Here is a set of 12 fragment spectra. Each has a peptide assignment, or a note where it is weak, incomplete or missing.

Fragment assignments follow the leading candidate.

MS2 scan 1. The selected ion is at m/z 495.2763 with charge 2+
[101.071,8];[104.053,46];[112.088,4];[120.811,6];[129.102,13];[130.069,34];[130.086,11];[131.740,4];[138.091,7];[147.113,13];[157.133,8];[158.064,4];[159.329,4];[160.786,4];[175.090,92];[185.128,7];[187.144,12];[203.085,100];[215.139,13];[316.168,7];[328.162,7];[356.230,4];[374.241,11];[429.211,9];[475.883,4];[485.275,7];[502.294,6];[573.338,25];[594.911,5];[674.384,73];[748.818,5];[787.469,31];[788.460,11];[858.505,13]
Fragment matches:
101.07: imm Q
104.05: imm M
129.10: y(1)-H2O
130.09: y(1)-NH3
147.11: y(1)
157.13: int. AI-CO
175.09: a(2)
185.13: int. AI
187.14: int. IT-CO
203.09: b(2)
215.14: int. IT
316.17: b(3)
328.16: int. AQQ
356.23: y(3)-H2O
374.24: y(3)
429.21: int. TAQQ
485.28: y(4)-NH3
502.29: y(4)
573.34: y(5)
674.38: y(6)
787.47: y(7)
858.51: y(8)
Rank 1: MAITAQQVK, high, 99%
Chemical formula: C42H76N12O13S | Mass error: +0.5 ppm | Protein: Elongation factor Ts (tsf, P80700) | Order not fixed by the main ion series: Q7-V8

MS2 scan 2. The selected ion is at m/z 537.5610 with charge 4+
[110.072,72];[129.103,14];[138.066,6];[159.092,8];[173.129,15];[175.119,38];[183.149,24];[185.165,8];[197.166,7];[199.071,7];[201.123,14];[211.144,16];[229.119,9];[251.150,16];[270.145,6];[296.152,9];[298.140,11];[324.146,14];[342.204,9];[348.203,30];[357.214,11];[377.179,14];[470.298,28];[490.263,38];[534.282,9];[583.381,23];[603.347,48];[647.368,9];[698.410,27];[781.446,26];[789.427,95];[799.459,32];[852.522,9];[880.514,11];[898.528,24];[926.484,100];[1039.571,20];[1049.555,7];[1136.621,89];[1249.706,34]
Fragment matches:
110.07: imm H
159.09: imm W
173.13: int. TV-CO
175.12: y(1)
183.15: int. LP-CO
201.12: int. TV
211.14: int. LP
229.12: int. LD
251.15: int. LH
296.15: int. HW-CO
324.15: int. HW
342.20: int. LDL
348.20: int. PLH
357.21: b(3)
377.18: y(3)
470.30: b(4)
490.26: y(4)
534.28: int. PLHW
583.38: b(5)
603.35: y(5)
647.37: int. PLHWI
698.41: b(6)
781.45: b(7)-H2O
789.43: y(6)
799.46: b(7)
880.51: b(8)-H2O
898.53: b(8)
926.48: y(7)
1039.57: y(8)
1136.62: y(9)
1249.71: y(10)
Rank 1: KLDLLDTVLPLHWILSDR, high, 99%
Chemical formula: C100H163N25O27 | Mass error: -0.1 ppm | Protein: Penicillin V acylase (yxeI, P54948) | Order not fixed by the main ion series: K1-D3, S16-D17

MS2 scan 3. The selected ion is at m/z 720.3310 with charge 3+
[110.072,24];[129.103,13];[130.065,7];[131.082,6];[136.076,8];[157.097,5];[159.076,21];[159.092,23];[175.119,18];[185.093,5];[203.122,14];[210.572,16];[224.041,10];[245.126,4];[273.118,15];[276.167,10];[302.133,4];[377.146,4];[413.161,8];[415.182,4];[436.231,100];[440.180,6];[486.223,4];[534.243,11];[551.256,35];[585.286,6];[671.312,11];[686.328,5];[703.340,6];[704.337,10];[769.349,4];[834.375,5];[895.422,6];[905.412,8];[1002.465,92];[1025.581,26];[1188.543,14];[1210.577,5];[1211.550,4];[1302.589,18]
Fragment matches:
110.07: imm H
131.08: a(2)
136.08: imm Y
157.10: int. PS-CO
159.08: b(2)
159.09: imm W
175.12: y(1)
185.09: int. PS
245.13: a(3)
273.12: b(3)
276.17: y(2)
302.13: int. TEA
415.18: int. PSTE
440.18: b(5)-NH3
486.22: int. PSTEA
585.29: int. PSTEAV
671.31: y(5)
834.38: y(6)
905.41: y(7)
1002.47: y(8)
1188.54: y(9)
1302.59: y(10)
Rank 1: TGNPSTEAVNWPAYHEETR, high, 99%
Chemical formula: C93H135N27O33 | Mass error: -0.2 ppm | Protein: Para-nitrobenzyl esterase (pnbA, P37967) | Order not fixed by the main ion series: T1-G2, P4-V9, H15-E17

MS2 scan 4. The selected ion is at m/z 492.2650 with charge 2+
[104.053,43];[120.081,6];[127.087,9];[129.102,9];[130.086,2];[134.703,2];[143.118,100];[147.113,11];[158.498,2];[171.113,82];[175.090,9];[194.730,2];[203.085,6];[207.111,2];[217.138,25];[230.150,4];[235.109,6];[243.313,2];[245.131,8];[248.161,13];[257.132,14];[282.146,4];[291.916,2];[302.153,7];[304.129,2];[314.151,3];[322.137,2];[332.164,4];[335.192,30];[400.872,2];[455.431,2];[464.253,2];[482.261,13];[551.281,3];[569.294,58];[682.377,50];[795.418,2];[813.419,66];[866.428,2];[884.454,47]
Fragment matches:
104.05: imm M
120.08: imm F
129.10: y(1)-H2O
130.09: y(1)-NH3
143.12: a(2)
147.11: y(1)
171.11: b(2)
175.09: int. AM-CO
203.09: int. AM
207.11: int. SF-CO
217.14: int. ML-CO
230.15: y(2)-H2O
235.11: int. SF
245.13: int. ML
248.16: y(2)
302.15: b(3)
314.15: int. MLS-H2O
332.16: int. MLS
335.19: y(3)
464.25: y(4)-H2O
482.26: y(4)
551.28: y(5)-H2O
569.29: y(5)
682.38: y(6)
813.42: y(7)
884.45: y(8)
Rank 1: VAMLSFSTK, high, 99%
Chemical formula: C44H74N10O13S | Mass error: -0.3 ppm | Protein: Phosphate acetyltransferase (pta, P39646) | Order not fixed by the main ion series: none

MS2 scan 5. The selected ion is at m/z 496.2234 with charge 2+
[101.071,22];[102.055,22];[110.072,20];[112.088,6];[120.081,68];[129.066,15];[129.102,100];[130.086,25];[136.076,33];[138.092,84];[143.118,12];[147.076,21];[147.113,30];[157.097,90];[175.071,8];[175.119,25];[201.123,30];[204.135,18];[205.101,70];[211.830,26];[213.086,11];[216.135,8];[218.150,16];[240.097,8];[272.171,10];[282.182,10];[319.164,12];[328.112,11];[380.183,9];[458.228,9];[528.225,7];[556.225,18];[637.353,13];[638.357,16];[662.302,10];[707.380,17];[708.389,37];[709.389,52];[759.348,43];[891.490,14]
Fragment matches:
129.10: y(1)-H2O
130.09: y(1)-NH3
147.11: y(1)
204.14: y(2)
205.10: a(2)
319.16: y(3)
380.18: y(7)++
556.23: int. PDDLD
662.30: y(6)
759.35: y(7)
Rank 1: TMPDDLDGK, high, 99%
Chemical formula: C40H66N10O17S | Mass error: -0.6 ppm | Protein: Bifunctional riboflavin kinase/FMN adenylyltransferase (ribC, P54575) | Order not fixed by the main ion series: T1-M2, D4-L6

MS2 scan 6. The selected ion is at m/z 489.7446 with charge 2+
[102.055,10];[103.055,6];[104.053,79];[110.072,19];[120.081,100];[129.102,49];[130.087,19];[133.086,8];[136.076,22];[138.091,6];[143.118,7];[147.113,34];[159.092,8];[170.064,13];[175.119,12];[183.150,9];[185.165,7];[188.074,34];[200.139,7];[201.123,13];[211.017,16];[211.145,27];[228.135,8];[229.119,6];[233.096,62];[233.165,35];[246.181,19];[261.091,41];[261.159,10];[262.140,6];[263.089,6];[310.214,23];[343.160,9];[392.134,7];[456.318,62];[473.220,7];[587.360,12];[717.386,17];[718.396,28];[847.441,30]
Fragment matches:
102.06: imm E
104.05: imm M
129.10: y(1)-H2O
130.09: y(1)-NH3
147.11: y(1)
183.15: int. PL-CO
211.15: int. PL
233.10: a(2)
246.18: y(2)
261.09: b(2)
263.09: int. MM
310.21: int. PLV
392.13: b(3)
456.32: y(4)
587.36: y(5)
718.40: y(6)
847.44: y(7)
Rank 1: MEMMPLVK, high, 99%
Chemical formula: C42H75N9O11S3 | Mass error: -0.2 ppm | Protein: L-glutamine--4-(methylsulfanyl)-2-oxobutanoate aminotransferase (mtnE, O31665) | Order not fixed by the main ion series: P5-L6

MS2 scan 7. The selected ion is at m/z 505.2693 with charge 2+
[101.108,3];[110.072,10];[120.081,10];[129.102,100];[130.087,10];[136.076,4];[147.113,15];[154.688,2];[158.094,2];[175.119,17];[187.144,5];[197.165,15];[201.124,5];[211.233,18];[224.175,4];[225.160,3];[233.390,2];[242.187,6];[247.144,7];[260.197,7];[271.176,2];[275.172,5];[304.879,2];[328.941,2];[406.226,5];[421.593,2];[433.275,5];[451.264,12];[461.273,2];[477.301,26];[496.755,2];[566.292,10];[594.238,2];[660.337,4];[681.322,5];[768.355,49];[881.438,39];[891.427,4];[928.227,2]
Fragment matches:
101.11: a(1)
136.08: imm Y
158.09: y(1)-NH3
175.12: y(1)
224.18: b(2)-H2O
225.16: b(2)-NH3
242.19: b(2)
271.18: y(2)-NH3
451.26: y(3)
496.76: precursor-NH3++
566.29: y(4)
681.32: y(5)
768.36: y(6)
881.44: y(7)
Rank 1: KLSDDYIR, high, 99%
Chemical formula: C44H72N12O15 | Mass error: +0.0 ppm | Protein: Beta-xylosidase (xynB, P94489) | Order not fixed by the main ion series: Y6-I7

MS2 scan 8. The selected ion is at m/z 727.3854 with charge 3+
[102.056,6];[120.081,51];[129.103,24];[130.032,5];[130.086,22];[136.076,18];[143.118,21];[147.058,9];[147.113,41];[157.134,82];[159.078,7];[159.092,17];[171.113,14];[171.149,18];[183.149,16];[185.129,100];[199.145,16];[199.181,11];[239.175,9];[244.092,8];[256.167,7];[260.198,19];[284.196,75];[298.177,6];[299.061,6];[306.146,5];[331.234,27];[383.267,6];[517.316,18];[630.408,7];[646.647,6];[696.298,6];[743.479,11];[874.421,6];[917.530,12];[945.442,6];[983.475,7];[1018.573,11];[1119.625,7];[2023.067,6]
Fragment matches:
120.08: imm F
129.10: y(1)-H2O
130.09: y(1)-NH3
147.11: y(1)
157.13: a(2)
159.09: imm W
171.15: int. VV-CO
185.13: b(2)
199.15: int. VV
244.09: int. QD
260.20: y(2)
284.20: b(3)
331.23: y(3)
383.27: b(4)
517.32: y(4)
630.41: y(5)
743.48: y(6)
917.53: y(7)
1018.57: y(8)
1119.63: y(9)
Rank 1: AIVVFSGGQDSTTC[+71.0371]LLWALK, fairly high, 90%
Protein: 7-cyano-7-deazaguanine synthase (queC, O31675)

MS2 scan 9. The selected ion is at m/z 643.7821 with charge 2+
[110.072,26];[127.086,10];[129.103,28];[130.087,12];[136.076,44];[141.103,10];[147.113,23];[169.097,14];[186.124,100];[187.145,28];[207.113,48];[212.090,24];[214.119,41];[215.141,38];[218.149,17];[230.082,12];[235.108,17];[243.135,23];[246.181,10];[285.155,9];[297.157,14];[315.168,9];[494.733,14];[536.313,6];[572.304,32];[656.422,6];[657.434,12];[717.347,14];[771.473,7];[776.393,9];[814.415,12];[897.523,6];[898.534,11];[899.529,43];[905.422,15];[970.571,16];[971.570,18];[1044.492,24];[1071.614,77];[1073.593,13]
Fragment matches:
129.10: y(1)-H2O
130.09: y(1)-NH3
136.08: imm Y
147.11: y(1)
207.11: a(2)
218.15: y(2)
235.11: b(2)
297.16: int. SVQ-H2O
315.17: int. SVQ
776.39: y(7)
905.42: y(8)
Rank 1: AYM(ox)EDSVQEAK, high, 99%
Chemical formula: C53H83N13O22S | Mass error: +0.0 ppm | Protein: DNA polymerase I (polA, O34996) | Order not fixed by the main ion series: A1-Y2, D5-E9

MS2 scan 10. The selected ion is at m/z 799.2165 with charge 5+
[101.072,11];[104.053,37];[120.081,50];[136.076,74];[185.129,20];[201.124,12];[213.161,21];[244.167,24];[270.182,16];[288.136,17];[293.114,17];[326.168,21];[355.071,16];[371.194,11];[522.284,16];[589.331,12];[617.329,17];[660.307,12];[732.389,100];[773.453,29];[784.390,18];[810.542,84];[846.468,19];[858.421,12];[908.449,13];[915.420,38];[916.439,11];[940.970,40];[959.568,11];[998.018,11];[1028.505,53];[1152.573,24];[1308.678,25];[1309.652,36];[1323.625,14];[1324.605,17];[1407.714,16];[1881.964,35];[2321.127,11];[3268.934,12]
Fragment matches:
101.07: imm Q
104.05: imm M
185.13: b(2)
270.18: int. LVG
288.14: int. GMV
522.28: y(4)
617.33: y(11)-H2O++
784.39: b(8)
915.42: b(9)
940.97: y(18)++
1028.51: b(10)
1152.57: y(10)
1308.68: y(12)
1407.71: y(13)
1881.96: b(19)-H2O
Rank 1: LAEQAGVDMILVGDSLGMVVLGLDSTVGVTVADMIHHTK, low, 60% / another sequence or form, low, 40%

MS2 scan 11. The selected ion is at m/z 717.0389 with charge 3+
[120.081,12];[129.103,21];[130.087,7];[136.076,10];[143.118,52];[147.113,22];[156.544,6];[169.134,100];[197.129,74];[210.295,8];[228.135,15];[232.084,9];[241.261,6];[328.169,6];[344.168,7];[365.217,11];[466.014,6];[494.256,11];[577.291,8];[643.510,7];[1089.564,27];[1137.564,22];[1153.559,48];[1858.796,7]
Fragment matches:
120.08: imm F
129.10: y(1)-H2O
130.09: y(1)-NH3
143.12: a(2)
147.11: y(1)
328.17: int. PVM
365.22: y(3)
494.26: y(4)
577.29: y(10)++
1089.56: y(10)-CH4SO
1153.56: y(10)
Rank 1: GLPVMSAINLPAM(ox)TKDEFAK, low, 55% / another sequence or form, low, 45%

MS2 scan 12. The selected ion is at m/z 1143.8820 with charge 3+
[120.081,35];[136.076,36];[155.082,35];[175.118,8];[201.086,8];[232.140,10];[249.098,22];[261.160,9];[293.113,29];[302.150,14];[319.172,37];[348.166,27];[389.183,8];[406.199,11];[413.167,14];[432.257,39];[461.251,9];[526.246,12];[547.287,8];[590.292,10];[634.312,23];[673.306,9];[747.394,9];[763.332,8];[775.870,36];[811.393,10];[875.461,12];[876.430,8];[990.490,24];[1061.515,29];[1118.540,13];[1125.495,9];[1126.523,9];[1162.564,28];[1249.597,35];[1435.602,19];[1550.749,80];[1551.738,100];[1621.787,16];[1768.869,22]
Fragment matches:
120.08: imm F
136.08: imm Y
155.08: int. PG
175.12: y(1)
201.09: b(2)
232.14: y(2)
261.16: int. IF
293.11: int. YE
302.15: y(3)-NH3
319.17: y(3)
389.18: int. PGFS
406.20: int. IYE
413.17: b(4)-H2O
432.26: y(4)
526.25: b(5)-H2O
547.29: y(5)
634.31: y(6)
673.31: b(6)
747.39: y(7)
775.87: y(15)++
811.39: y(16)++
875.46: y(8)
876.43: y(17)-NH3++
990.49: y(9)
1061.52: y(10)
1125.50: b(10)-H2O
1162.56: y(11)
1249.60: y(12)
1435.60: b(12)
1550.75: y(15)
1621.79: y(16)
1768.87: y(17)
Rank 1: EAETLEDNQIYELIFAPGFSTADQISDISGR, high, 99%
Chemical formula: C150H229N37O55 | Mass error: -0.5 ppm | Protein: Chemotaxis protein CheA (cheA, P29072) | Order not fixed by the main ion series: E1-A2, E3-E6, D7-E12, P17-F19

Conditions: The material is from Bacillus subtilis subsp. subtilis str. 168. The protease here was trypsin. Data acquired on Q Exactive.